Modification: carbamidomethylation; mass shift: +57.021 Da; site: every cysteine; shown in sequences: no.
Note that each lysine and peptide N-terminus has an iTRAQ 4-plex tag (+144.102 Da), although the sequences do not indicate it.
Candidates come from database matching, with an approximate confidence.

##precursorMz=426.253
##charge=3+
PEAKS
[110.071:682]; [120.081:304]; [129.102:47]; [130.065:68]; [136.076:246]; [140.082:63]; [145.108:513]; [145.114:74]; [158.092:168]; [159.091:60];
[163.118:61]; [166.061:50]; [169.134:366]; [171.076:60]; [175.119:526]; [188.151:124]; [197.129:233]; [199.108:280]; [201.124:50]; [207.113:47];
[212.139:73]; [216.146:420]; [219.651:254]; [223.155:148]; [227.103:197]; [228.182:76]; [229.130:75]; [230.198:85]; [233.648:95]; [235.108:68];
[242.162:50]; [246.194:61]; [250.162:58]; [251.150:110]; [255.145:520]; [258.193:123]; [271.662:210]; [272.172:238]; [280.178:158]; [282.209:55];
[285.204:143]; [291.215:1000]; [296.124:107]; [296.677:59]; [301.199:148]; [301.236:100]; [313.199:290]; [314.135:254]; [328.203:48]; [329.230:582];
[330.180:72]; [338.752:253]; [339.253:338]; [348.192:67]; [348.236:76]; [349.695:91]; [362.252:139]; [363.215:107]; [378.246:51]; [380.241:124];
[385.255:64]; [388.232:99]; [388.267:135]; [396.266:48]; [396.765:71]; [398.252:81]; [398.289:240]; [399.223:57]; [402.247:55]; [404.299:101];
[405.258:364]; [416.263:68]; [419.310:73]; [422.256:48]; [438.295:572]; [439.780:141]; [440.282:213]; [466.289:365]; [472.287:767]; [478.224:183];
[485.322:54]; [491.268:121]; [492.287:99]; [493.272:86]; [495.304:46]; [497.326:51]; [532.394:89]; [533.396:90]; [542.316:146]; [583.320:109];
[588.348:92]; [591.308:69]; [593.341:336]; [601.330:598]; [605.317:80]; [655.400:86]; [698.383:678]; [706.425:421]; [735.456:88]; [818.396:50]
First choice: ALHIPESLPR
Certainty: 99%
Other candidates: none close
Modifications: only the fixed ones | Molecular formula: C55[13C]3H97N16[15N]O15 | Monoisotopic mass: 1275.7421 Da | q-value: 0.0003 | Precursor neutral mass: 1275.737 Da
What each peak is:
ion	m/z
imm H	110.071
tag ion	145.108
y1-NH3	158.092
y1	175.119
a1	188.151
b1	216.146
b3++	233.648
y2-NH3	255.145
y2	272.172
internal PES-H2O	296.124
a2	301.236
internal PES	314.135
b2	329.230
y6++	349.695
y3	385.255
a3	438.295
b3	466.289
y4	472.287
y5-H2O	583.320
y5	601.330
y6	698.383

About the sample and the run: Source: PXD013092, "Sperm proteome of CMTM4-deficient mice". Origin (species): Mus musculus. Experimental condition: material: sperm; itraq mix: Cmtm4 knockout and wild type. Proteolytic enzyme: trypsin. The experiment used Q Exactive as its mass spectrometer.